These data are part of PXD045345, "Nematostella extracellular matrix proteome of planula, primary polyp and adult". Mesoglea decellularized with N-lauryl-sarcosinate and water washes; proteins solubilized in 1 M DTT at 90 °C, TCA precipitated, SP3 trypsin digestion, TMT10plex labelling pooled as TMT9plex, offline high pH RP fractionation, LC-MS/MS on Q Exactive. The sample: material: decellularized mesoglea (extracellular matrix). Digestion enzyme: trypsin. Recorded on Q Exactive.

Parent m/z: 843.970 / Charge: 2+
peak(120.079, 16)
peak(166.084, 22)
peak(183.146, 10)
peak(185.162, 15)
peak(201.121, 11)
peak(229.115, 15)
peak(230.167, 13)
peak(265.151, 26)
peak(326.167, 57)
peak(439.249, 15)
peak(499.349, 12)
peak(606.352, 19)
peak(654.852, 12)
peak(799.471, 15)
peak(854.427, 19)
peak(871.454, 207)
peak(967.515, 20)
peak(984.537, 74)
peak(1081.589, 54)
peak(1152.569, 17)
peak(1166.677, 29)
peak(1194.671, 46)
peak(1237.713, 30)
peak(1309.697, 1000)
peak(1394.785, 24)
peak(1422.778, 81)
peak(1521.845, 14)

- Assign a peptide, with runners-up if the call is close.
  (+229.16)-LRPC(+57.02)DLPLDIVF (0.99)

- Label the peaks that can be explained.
  - y1, 166.084
- y2, 265.151
- b2, 499.349
- b5, 871.454
- b6, 984.537
- b7, 1081.589
- b8, 1194.671
- b9, 1309.697
- b10, 1422.778
- b11, 1521.845
- b5-NH3, 854.427
- b6-NH3, 967.515
- a8, 1166.677
- a10, 1394.785
- int DL-CO, 201.121
- int DL, 229.115
- int DLP, 326.167
- int DLPL, 439.249
- imm F, 120.079
- cleaved tag, 230.167

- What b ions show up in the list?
  b2, b5, b6, b7, b8, b9, b10 and b11.